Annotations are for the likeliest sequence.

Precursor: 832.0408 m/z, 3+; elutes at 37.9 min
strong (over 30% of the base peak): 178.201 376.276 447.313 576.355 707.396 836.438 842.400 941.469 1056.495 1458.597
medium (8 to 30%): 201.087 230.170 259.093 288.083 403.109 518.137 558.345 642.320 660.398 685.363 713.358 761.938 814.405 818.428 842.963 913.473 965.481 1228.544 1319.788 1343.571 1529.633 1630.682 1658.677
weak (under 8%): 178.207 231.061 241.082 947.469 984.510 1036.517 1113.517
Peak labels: 376.276 (y1 +K[+229.1629]), 447.313 (y2 +A), 576.355 (y3 +E), 707.396 (y4 +M), 836.438 (y5 +E), 965.481 (y6 +E), 1036.517 (y7 +A), 642.320 (b5), 713.358 (b6 +A), 842.400 (b7 +E), 941.469 (b8 +V), 1056.495 (b9 +D), 1113.517 (b10 +G), 1228.544 (b11 +D), 1343.571 (b12 +D), 1458.597 (b13 +D), 1529.633 (b14 +A), 1658.677 (b15 +E), 558.345 (y3-H2O), 818.428 (y5-H2O), 947.469 (y6-H2O), 685.363 (a6), 814.405 (a7), 913.473 (a8), 1630.682 (a15), 201.087 (AE internal), 231.061 (DD internal), 241.082 (EE-H2O internal), 259.093 (EE internal), 288.083 (DGD internal), 403.109 (DGDD internal), 230.170 (cleaved tag)
Candidate sequences:
1) LERENAEVDGDDDAEEMEAK[+229.1629]: confident, 99%
Chemical formula: C97[13C]4H161N26[15N]O44S
Calculated mass: 2493.1016 Da
Share of listed intensity explained: 89%
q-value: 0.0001
Measured neutral mass: 2493.101 Da

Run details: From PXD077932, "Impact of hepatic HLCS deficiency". The sample analysed here came from Mus musculus. Sample details: run type: fraction series; material: liver; genotype: Hlcs floxed; time: 24 h fasted; tmt mix: eGFP-injected control and iCre-injected Hlcs liver knockout; fraction: 7. Proteolytic enzyme: trypsin. For these measurements the instrument was Orbitrap Fusion Lumos and fragmentation was done by HCD.